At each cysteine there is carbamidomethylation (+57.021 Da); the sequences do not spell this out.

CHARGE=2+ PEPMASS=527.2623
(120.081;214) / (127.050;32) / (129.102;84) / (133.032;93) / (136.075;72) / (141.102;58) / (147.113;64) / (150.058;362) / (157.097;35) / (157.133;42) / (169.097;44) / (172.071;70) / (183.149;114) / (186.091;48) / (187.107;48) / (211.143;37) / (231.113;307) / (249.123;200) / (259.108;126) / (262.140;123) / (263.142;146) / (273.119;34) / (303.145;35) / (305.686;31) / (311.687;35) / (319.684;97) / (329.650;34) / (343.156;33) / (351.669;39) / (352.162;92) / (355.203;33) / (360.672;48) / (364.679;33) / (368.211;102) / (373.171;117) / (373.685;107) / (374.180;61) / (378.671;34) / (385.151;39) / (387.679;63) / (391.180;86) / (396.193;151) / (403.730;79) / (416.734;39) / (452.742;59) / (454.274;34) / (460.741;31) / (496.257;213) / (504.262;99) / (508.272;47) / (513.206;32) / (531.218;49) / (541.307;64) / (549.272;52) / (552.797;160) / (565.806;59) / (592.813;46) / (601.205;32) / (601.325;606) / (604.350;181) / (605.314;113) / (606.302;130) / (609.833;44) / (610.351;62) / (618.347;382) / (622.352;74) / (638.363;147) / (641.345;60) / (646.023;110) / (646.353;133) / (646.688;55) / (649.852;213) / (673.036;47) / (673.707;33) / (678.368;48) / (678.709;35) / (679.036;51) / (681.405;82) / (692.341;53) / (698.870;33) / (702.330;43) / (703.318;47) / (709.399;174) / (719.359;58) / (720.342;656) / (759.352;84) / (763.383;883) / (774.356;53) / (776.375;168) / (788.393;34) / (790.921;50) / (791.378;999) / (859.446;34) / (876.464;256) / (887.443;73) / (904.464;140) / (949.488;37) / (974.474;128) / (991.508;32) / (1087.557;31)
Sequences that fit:
#1 YRGTAGNALM (confident)
Modifications: none | Chemical formula: C44H72N14O14S | Calculated monoisotopic mass: 1052.5073 Da | Mass error: +2.6 ppm | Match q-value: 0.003 | Protein: Fibrinogen beta chain (FGB, P02675) | Protein's organism: Homo sapiens | Precursor neutral mass: 1052.510 Da | Order not shown by the fragments: Y1-A5
What each peak is: 791.378 (b8) | 763.383 (a8) | 720.342 (b7) | 150.058 (y1) | 876.464 (a9) | 396.193 (b8(2+)) | 263.142 (y2) | 904.464 (b9) | 606.302 (b6) | 352.162 (b7-17(2+)) | 887.443 (b9-17) | 136.075 (Imm-Y) | 387.679 (b8-17(2+)) | 774.356 (b8-17) | 549.272 (b5) | 360.672 (b7(2+)) | 703.318 (b7-17) | 702.330 (b7-18) | 351.669 (b7-18(2+)) | 303.145 (b2-17)

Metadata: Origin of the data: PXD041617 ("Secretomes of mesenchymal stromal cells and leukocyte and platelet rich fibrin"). The sample originates from Homo sapiens. Experimental condition: material: L-PRF conditioned medium; extract: conditioned medium, 3 kDa ultrafiltration. Protease used: trypsin. Spectra were acquired by HCD fragmentation; the instrument was LTQ Orbitrap Elite.